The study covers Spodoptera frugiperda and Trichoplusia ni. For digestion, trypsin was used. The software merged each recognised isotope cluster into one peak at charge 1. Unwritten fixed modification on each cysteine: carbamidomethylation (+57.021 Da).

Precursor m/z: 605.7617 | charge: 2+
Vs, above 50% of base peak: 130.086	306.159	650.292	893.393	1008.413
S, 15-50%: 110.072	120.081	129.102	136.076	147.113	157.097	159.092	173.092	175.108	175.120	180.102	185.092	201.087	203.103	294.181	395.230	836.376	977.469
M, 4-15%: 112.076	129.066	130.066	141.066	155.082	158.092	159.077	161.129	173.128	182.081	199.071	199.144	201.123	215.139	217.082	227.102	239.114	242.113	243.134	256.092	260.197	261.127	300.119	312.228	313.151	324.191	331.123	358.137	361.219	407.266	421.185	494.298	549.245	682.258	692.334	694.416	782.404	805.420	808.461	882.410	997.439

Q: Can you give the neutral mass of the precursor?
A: Result 1209.509 Da; calc: (m/z − 1.00728) × 2.

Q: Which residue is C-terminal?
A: Arginine, written R.

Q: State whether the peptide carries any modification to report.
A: None to report.

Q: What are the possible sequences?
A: TTDGWTQDMR (99%)

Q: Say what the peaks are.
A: 158.092 y1-NH3; 159.092 immonium W; 175.108 a2; 175.120 y1; 185.092 b2-H2O; 199.071 TD-H2O internal; 203.103 b2; 217.082 TD internal; 300.119 b3-H2O; 306.159 y2; 421.185 y3; 549.245 y4; 650.292 y5; 836.376 y6; 893.393 y7; 1008.413 y8